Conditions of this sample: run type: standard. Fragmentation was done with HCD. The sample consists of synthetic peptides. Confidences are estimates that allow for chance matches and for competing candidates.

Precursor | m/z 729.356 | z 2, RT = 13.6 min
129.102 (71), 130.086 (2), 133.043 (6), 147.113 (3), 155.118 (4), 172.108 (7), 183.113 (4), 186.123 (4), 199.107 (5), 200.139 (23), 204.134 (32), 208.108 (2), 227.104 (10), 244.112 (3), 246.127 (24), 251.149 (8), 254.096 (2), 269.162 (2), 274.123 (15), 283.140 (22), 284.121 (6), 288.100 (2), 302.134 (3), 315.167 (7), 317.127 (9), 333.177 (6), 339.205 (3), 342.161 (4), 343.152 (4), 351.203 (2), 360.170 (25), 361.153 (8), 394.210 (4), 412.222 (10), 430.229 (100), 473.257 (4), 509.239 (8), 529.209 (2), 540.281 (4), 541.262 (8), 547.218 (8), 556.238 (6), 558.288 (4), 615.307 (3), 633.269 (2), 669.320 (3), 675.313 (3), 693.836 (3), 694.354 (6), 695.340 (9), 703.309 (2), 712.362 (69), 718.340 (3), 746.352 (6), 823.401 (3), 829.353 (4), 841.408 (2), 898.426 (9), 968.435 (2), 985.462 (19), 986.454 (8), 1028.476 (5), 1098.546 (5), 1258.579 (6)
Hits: {"AKC(cam)LSGEPGQPEGK": 0.99}
PTMs: carbamidomethylation on C3; Calculated mass: 1456.6980 Da; Intensity explained: 84%; Backbone bonds with an ion: 13 of 13; Precursor neutral mass: 1456.697 Da; Residues whose order the peaks leave open: none
Peak assignments:
129.102 71 y1-H2O
130.086 2 y1-NH3
133.043 6 immonium C(cam)
147.113 3 y1
155.118 4 none
172.108 7 none
183.113 4 b2-NH3
186.123 4 y2-H2O
199.107 5 int EP-CO
200.139 23 b2
204.134 32 y2
208.108 2 none
227.104 10 int EP
244.112 3 none
246.127 24 int C(cam)L-CO
251.149 8 none
254.096 2 none
269.162 2 none
274.123 15 int C(cam)L
283.140 22 int PGQ
284.121 6 none
288.100 2 none
302.134 3 none
315.167 7 y3-H2O
317.127 9 none
333.177 6 y3
339.205 3 none
342.161 4 b3-H2O
343.152 4 none
351.203 2 none
360.170 25 b3
361.153 8 int C(cam)LS
394.210 4 none
412.222 10 y4-H2O
430.229 100 y4
473.257 4 b4
509.239 8 int PGQPE
529.209 2 none
540.281 4 y5-H2O
541.262 8 y5-NH3
547.218 8 none
556.238 6 none
558.288 4 y5
615.307 3 y6
633.269 2 none
669.320 3 none
675.313 3 none
693.836 3 y13++
694.354 6 y7-H2O
695.340 9 y7-NH3
703.309 2 none
712.362 69 y7
718.340 3 none
746.352 6 b7
823.401 3 y8-H2O
829.353 4 none
841.408 2 y8
898.426 9 y9
968.435 2 y10-NH3
985.462 19 y10
986.454 8 none
1028.476 5 b10
1098.546 5 y11
1258.579 6 y12